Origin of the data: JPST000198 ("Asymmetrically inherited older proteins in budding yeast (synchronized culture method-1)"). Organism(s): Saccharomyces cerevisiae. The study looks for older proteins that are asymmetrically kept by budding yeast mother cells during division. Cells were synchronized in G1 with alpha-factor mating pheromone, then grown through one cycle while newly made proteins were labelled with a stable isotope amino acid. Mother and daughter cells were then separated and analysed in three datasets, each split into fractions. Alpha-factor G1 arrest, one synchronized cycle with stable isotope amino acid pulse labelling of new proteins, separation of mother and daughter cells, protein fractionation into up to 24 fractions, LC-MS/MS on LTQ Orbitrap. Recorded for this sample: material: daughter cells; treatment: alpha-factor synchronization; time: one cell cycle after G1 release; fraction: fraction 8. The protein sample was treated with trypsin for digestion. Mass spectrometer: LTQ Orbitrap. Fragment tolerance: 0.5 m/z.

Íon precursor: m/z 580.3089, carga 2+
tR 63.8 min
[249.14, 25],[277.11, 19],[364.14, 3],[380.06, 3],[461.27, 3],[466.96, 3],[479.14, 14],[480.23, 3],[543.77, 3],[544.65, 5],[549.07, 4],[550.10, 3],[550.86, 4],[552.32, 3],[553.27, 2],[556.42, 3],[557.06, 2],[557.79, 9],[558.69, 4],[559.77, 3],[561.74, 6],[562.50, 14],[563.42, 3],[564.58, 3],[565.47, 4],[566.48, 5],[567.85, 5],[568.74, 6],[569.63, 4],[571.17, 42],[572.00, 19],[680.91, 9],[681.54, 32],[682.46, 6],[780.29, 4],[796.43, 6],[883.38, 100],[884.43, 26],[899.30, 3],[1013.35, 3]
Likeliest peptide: YISDPGFLNK(+6), probability 0.65
Matched peaks: 380.06 y3 +LNK(+6), 681.54 y6 +PGF, 796.43 y7 +D, 883.38 y8 +S, 277.11 b2 +YI, 364.14 b3 +S, 479.14 b4 +D, 780.29 b7 +PGF, 461.27 b4-H2O, 249.14 a2 or y2-H2O, 571.17 prec-H2O++, 480.23 b4 M+1, 682.46 y6 M+1, 884.43 y8 M+1